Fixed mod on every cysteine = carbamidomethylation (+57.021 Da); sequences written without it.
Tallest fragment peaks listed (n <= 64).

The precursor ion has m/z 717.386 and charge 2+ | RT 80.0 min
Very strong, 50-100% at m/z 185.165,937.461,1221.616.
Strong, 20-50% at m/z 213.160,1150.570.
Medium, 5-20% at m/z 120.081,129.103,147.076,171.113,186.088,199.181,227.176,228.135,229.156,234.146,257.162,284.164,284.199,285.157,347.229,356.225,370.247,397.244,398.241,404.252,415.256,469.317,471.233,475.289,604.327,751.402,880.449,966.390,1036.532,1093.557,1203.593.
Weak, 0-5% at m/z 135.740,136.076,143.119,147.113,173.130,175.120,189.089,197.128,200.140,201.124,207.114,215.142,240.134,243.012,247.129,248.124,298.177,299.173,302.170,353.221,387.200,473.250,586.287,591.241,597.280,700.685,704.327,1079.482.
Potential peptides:
- IVAGGVGEFEAGISK, 0.99
PTMs: none
Chemical formula: C64H104N16O21
Matched intensity: 73%
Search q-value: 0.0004
Protein match: Elongation factor 1-alpha (eef1a, Q92005)
Residues: 115-129
Protein's organism: Danio rerio
Order not shown by the fragments: I1-V2
Matched peaks:
- 147.113: y1
- 234.146: y2
- 347.229: y3
- 404.252: y4
- 475.289: y5
- 604.327: y6
- 751.402: y7
- 880.449: y8
- 937.461: y9
- 1036.532: y10
- 1093.557: y11
- 1150.570: y12
- 1221.616: y13
- 213.160: b2
- 284.199: b3
- 398.241: b5
- 129.103: y1-H2O
- 1203.593: y13-H2O
- 185.165: a2
- 370.247: a5
- 143.119: VA-CO internal
- 171.113: VA internal
- 173.130: IS-CO internal
- 186.088: AGG internal
- 201.124: IS internal
- 228.135: VAG internal
- 285.157: VAGG internal
- 120.081: immonium F

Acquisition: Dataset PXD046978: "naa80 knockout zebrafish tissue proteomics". The sample under study is from Danio rerio. Conditions of this sample: material: gut; genotype: wild type. Protease for the digest: trypsin. Fragmentation: HCD; instrument: Orbitrap Exploris 480.